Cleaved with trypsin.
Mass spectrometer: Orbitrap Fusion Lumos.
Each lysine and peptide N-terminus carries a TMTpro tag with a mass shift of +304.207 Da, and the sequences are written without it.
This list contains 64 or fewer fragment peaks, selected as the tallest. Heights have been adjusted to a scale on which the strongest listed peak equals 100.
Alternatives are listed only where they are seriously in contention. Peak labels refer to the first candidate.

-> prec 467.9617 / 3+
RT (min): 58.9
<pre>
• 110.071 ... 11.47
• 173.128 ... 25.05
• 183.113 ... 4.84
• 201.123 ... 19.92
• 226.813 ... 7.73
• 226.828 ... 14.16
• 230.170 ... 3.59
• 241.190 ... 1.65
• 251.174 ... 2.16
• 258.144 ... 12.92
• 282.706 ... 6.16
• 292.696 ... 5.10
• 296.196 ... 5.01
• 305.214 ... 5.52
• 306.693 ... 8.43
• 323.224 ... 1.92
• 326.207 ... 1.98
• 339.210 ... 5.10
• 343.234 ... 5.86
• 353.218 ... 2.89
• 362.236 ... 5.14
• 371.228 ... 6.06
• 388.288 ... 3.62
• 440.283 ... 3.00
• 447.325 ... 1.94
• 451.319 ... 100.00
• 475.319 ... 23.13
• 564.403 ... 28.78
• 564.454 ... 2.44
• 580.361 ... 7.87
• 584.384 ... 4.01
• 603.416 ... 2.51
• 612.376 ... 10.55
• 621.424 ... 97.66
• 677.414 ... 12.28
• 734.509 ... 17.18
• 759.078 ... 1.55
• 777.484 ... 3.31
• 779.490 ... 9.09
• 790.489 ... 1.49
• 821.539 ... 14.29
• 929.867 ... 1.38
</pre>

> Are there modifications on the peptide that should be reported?
No, none.

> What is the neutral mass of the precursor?
The neutral mass is 1400.863 Da, from (m/z − 1.00728) × 3.

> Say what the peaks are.
110.071 Imm-H
305.214 tag ion
306.693 b(3)++
339.210 y(3)++
362.236 b(1)
447.325 a(2)
451.319 y(1)
475.319 b(2)
580.361 y(2)
584.384 a(3)
612.376 b(3)
677.414 y(3)

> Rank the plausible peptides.
GLHLPEK
Match probability: 99%

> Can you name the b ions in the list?
b1, b2 and b3.

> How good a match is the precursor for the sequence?
The error is -0.3 ppm relative to the theoretical m/z of 467.9618.

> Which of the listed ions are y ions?
y1, y2 and y3.